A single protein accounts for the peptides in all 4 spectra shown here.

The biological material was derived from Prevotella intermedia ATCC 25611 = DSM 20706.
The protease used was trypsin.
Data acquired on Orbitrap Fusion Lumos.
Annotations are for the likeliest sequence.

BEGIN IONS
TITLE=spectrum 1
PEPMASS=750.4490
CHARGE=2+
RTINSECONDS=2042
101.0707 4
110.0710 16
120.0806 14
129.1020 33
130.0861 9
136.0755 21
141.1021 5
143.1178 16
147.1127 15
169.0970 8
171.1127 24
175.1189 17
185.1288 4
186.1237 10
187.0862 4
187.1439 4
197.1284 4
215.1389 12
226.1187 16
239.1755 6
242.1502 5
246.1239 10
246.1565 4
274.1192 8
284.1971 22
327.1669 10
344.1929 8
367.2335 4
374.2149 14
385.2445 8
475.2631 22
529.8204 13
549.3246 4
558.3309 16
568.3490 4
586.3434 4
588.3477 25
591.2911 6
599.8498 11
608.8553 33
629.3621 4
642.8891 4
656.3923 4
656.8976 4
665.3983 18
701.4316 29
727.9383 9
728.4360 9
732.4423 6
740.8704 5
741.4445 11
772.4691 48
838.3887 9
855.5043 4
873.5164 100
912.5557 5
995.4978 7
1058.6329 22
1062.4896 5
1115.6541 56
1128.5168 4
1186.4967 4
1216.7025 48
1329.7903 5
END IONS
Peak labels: 175.1189 = y1 | 246.1565 = y2 | 374.2149 = y4 | 475.2631 = y5 | 588.3477 = y6 | 701.4316 = y7 | 772.4691 = y8 | 873.5164 = y9 | 1058.6329 = y10 | 529.8204 = y10(2+) | 1115.6541 = y11 | 558.3309 = y11(2+) | 1216.7025 = y12 | 608.8553 = y12(2+) | 1329.7903 = y13 | 665.3983 = y13(2+) | 171.1127 = b2 | 284.1971 = b3 | 385.2445 = b4 | 728.4360 = b7 | 912.5557 = b9 | 855.5043 = y9-18 | 549.3246 = y11-18(2+) | 599.8498 = y12-18(2+) | 656.3923 = y13-18(2+) | 367.2335 = b4-18 | 143.1178 = a2 | 741.4445 = parent-18(2+) | 185.1288 = int AL | 187.1439 = int LT-28 | 197.1284 = int LT-18 | 215.1389 = int LT | 344.1929 = int TGK(cam) | 656.8976 = y13-18(2+) isotope
ID: GLLTGK(cam)TALITGAAR
How sure: 90%

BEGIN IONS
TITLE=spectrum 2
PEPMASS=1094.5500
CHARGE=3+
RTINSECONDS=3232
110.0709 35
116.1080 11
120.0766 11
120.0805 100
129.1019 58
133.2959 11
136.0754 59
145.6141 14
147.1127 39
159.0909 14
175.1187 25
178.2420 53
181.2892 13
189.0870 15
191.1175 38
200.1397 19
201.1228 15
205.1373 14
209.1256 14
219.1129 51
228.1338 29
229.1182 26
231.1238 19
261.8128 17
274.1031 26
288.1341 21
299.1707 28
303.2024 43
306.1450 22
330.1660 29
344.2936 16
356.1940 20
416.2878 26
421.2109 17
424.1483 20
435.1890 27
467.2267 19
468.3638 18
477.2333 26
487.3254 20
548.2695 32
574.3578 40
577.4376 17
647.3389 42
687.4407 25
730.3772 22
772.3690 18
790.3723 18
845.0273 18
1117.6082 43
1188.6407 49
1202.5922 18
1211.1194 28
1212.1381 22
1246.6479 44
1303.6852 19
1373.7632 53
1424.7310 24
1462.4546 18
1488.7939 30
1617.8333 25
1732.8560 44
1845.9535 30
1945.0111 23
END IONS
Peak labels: 147.1127 = y1 | 303.2024 = y3 | 416.2878 = y4 | 487.3254 = y5 | 574.3578 = y6 | 687.4407 = y7 | 1117.6082 = y11 | 1188.6407 = y12 | 1373.7632 = y14 | 1488.7939 = y15 | 1617.8333 = y16 | 1732.8560 = y17 | 1845.9535 = y18 | 1945.0111 = y19 | 1211.1194 = y23(2+) | 1246.6479 = y24(2+) | 219.1129 = b2 | 306.1450 = b3 | 435.1890 = b4 | 790.3723 = b8 | 129.1019 = y1-18 | 288.1341 = b3-18 | 772.3690 = b8-18 | 191.1175 = a2 | 200.1397 = int KA | 201.1228 = int IS | 228.1338 = int NI | 229.1182 = int DL | 274.1031 = int SEG | 299.1707 = int ANI | 330.1660 = int TDL | 356.1940 = int GANI | 477.2333 = int FTDL | 120.0805 = F immonium
ID: FASEGANIAFTDLVIDEN(deam)GKATEAEISALGVK
How sure: 99%

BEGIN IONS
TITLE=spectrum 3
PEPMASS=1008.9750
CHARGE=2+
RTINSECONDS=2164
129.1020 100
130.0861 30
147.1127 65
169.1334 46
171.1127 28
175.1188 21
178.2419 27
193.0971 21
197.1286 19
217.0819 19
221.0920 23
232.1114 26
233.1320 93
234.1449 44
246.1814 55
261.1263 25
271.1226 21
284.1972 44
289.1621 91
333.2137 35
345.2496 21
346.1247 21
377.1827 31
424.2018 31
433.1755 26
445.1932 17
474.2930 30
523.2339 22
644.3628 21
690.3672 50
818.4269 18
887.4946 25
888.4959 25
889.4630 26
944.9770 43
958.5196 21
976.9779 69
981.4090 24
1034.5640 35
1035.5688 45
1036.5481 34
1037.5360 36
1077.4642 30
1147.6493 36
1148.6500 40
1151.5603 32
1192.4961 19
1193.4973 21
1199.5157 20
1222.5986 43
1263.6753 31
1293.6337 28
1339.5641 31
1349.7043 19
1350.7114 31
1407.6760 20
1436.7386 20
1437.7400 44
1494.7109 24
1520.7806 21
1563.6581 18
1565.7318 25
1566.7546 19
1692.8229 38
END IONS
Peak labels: 147.1127 = y1 | 246.1814 = y2 | 345.2496 = y3 | 474.2930 = y4 | 690.3672 = y6 | 818.4269 = y7 | 889.4630 = y8 | 1151.5603 = y10 | 1222.5986 = y11 | 1293.6337 = y12 | 1407.6760 = y13 | 1494.7109 = y14 | 1565.7318 = y15 | 232.1114 = b2 | 523.2339 = b5 | 981.4090 = b10 | 1199.5157 = b12 | 129.1020 = y1-18 | 130.0861 = y1-17 | 271.1226 = b3-18 | 346.1247 = int SEE | 445.1932 = int SEEV
ID: CKGYASNAADFAQSEEVVK
How sure: 90%

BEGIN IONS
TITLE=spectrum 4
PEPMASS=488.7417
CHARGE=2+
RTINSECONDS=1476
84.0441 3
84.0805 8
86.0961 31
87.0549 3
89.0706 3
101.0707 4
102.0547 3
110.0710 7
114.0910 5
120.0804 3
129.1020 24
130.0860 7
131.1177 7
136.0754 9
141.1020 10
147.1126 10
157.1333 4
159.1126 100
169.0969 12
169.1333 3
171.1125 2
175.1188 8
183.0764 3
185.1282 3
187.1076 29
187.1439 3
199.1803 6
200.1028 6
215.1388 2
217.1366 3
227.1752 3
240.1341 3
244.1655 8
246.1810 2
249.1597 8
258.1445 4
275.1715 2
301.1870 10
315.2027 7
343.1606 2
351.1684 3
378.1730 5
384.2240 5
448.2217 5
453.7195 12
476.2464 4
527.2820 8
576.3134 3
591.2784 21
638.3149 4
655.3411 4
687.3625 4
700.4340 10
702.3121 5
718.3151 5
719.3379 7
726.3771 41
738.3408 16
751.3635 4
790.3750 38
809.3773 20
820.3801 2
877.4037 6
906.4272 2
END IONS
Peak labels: 147.1126 = y1 | 244.1655 = y2 | 301.1870 = y3 | 448.2217 = y4 | 591.2784 = y5 | 719.3379 = y6 | 790.3750 = y7 | 187.1076 = b2 | 258.1445 = b3 | 129.1020 = y1-18 | 130.0860 = y1-17 | 384.2240 = y4-64 | 527.2820 = y5-64 | 655.3411 = y6-64 | 702.3121 = y6-17 | 351.1684 = y6-18(2+) | 726.3771 = y7-64 | 169.0969 = b2-18 | 240.1341 = b3-18 | 159.1126 = a2 | 171.1125 = int VA | 200.1028 = int AQ | 343.1606 = int AQE(me) | 84.0441 = Q-17 immonium | 84.0805 = K-17 immonium | 101.0707 = Q immonium
ID: SVAQE(me)M(ox)GPK
How sure: 90%

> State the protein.
3-oxoacyl-[acyl-carrier-protein] reductase (fabG, A0A2M8M3H7).

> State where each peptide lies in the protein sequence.
GLLTGKTALITGAAR (2-16), FASEGANIAFTDLVIDENGKATEAEISALGVK (26-57), CKGYASNAADFAQSEEVVK (58-76), SVAQEMGPK (169-177).

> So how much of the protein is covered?
75/248 residues (30%).